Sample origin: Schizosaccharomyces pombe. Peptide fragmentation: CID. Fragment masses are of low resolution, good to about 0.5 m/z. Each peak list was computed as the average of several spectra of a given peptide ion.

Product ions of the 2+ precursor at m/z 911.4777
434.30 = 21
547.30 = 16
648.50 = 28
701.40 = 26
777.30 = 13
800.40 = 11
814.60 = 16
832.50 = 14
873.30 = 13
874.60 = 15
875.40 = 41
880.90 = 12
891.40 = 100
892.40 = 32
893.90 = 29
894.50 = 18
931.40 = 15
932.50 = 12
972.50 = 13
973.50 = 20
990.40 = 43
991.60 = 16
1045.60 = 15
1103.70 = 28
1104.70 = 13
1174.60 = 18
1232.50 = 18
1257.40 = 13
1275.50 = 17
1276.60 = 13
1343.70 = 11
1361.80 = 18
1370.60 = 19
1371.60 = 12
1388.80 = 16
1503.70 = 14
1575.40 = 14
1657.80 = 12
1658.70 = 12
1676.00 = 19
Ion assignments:
434.30,y4
547.30,y5 +I
648.50,y6 +T
777.30,y7 +E
891.40,y8 +N
990.40,y9 +V
1103.70,y10 +L
1232.50,y11 +E
1361.80,y12 +E
832.50,b7
931.40,b8 +V
1045.60,b9 +N
1174.60,b10 +E
1275.50,b11 +T
1388.80,b12 +I
1503.70,b13 +D
1676.00,b15 +AT
972.50,y9-H2O
973.50,y9-NH3
1343.70,y12-H2O
701.40,b6-H2O
814.60,b7-H2O
1657.80,b15-H2O
892.40,y8 isotope
991.60,y9 isotope
1104.70,y10 isotope
1276.60,b11 isotope
1658.70,b15-H2O isotope
Likeliest peptide: ISLFEELVNETIDATK
Posterior probability: 0.99
Mods: none | Molecular formula: C81H132N18O29 | Intensity explained: 74% | Backbone bonds with an ion: 11 of 15 | Stretches of unproven order: I1-F4, A14-T15